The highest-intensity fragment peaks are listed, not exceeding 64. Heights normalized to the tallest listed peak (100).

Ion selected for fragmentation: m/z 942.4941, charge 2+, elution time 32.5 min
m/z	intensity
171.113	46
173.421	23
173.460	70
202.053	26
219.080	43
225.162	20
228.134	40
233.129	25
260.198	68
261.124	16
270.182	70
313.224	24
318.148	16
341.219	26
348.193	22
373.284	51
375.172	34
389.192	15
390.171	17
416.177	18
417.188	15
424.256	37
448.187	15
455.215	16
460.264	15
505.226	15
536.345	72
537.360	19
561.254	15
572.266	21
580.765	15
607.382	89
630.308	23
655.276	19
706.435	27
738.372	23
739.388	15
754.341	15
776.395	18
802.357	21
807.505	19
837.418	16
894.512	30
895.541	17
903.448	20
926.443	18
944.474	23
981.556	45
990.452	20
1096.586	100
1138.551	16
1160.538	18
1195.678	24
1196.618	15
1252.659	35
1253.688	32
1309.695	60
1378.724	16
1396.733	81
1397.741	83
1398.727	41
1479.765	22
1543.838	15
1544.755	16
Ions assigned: y2 at 260.198 | y3 at 373.284 | y4 at 536.345 | y5 at 607.382 | y7 at 807.505 | y8 at 894.512 | y9 at 981.556 | y10 at 1096.586 | y11 at 1195.678 | y12 at 1252.659 | y13 at 1309.695 | y14 at 1396.733 | b2 at 171.113 | b3 at 270.182 | b4 at 341.219 | b11 at 990.452 | y14-H2O at 1378.724 | y15-CH4SO at 1479.765 | b5-CH4SO at 424.256 | b13-H2O at 1160.538 | a4 at 313.224 | int AM(ox) at 219.080 | int GVA at 228.134 | int VAM(ox) at 318.148 | int AYL at 348.193 | int GVAM(ox) at 375.172 | y14 13C at 1397.741
Best hit: IGVAM(ox)SGGVDSSTVAYLLK
How sure: 99%
Runners-up: nothing close
Elemental formula: C82H138N20O28S
Monoisotopic mass: 1882.9710 Da
Explained intensity: 61%
Cleavages seen: 15 of 18
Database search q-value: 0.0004
Source protein: tRNA-specific 2-thiouridylase MnmA (trmU, D5RDW7)
Position in protein: 26-44
Species: Fusobacterium nucleatum

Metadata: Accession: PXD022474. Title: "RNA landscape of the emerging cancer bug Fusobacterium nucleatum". Sampled organism(s): Fusobacterium nucleatum subsp. nucleatum ATCC 23726. Sample details: strain: ATCC 23726. Cleaved with trypsin. Note that the data were acquired on Orbitrap Fusion with HCD fragmentation.